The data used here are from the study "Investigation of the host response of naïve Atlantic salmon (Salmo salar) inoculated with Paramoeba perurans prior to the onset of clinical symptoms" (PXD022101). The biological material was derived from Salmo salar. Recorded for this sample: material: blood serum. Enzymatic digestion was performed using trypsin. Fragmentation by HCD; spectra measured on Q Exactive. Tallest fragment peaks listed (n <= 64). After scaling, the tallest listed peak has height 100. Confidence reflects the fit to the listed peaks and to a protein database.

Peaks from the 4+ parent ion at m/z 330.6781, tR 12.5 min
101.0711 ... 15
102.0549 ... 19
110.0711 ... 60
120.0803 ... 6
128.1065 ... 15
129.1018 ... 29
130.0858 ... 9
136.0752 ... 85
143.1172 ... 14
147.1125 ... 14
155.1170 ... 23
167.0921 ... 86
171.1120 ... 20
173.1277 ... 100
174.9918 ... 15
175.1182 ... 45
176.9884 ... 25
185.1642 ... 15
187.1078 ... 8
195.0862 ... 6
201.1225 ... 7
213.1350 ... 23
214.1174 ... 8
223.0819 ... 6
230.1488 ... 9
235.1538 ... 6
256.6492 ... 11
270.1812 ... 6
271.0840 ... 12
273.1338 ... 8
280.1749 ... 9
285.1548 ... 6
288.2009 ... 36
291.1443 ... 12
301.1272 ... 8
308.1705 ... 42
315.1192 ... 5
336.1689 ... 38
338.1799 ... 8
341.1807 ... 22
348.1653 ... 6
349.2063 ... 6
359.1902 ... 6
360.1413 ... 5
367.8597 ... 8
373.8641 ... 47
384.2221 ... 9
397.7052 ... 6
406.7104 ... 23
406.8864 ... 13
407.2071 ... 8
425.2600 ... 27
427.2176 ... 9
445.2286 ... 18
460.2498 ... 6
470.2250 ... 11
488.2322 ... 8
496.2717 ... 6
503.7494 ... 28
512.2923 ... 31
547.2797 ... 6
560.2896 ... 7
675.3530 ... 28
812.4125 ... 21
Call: TVLH(cam)HYSHLR
Match confidence: 90%
PTMs: carbamidomethylation on H4
Formula: C59H90N20O15
Intensity explained: 59%
Bonds covered: 9 of 9
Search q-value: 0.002
Residues whose order the peaks leave open: none
Annotated peaks: 175.12 (y1); 288.20 (y2); 425.26 (y3); 213.14 (y3(2+)); 512.29 (y4); 256.65 (y4(2+)); 675.35 (y5); 338.18 (y5(2+)); 812.41 (y6); 406.71 (y6(2+)); 503.75 (y7(2+)); 336.17 (y7(3+)); 560.29 (y8(2+)); 373.86 (y8(3+)); 406.89 (y9(3+)); 201.12 (b2); 397.71 (y6-H2O(2+)); 173.13 (a2); 273.13 (HY-CO internal); 280.17 (LH(cam)-CO internal); 301.13 (HY internal); 308.17 (LH(cam) internal); 445.23 (LH(cam)H internal); 110.07 (imm. H); 136.08 (imm. Y)